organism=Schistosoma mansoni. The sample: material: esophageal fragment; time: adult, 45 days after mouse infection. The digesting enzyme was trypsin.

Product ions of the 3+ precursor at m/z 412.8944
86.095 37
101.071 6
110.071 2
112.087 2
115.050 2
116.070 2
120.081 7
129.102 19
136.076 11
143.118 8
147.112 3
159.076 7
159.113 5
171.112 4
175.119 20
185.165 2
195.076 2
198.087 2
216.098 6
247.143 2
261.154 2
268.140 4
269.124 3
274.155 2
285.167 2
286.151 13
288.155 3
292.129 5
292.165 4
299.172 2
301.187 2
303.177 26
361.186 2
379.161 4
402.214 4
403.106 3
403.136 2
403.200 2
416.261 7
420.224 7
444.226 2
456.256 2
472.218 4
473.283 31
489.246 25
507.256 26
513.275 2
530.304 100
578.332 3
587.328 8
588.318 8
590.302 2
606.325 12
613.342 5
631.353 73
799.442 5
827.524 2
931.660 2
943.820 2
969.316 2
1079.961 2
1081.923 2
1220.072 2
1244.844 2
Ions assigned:
175.119 y1+
303.177 y2+
416.261 y3+
473.283 y4+
530.304 y5+
631.353 y6+
292.165 b2+
420.224 b3+
507.256 b4+
606.325 b5+
285.167 y2-H2O+
286.151 y2-NH3+
456.256 y4-NH3+
513.275 y5-NH3+
613.342 y6-H2O+
799.442 y8-H2O+
274.155 b2-H2O+
402.214 b3-H2O+
403.200 b3-NH3+
489.246 b4-H2O+
588.318 b5-H2O+
578.332 a5+
115.050 int. GG
143.118 int. GI-CO
159.076 int. TG
171.112 int. GI
198.087 int. QS-H2O
216.098 int. QS
288.155 int. SVT
292.129 int. YQ
299.172 int. GIQ
379.161 int. YQS
86.095 imm(L/I)
101.071 imm(Q)
112.087 imm(R-NH3)
136.076 imm(Y)
Proposed sequence: KYQSVTGGIQR
P(correct): 0.99
Precursor mass error: -0.7 ppm; Cleavages seen: 9 of 10; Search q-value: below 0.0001; Neutral mass: 1235.661 Da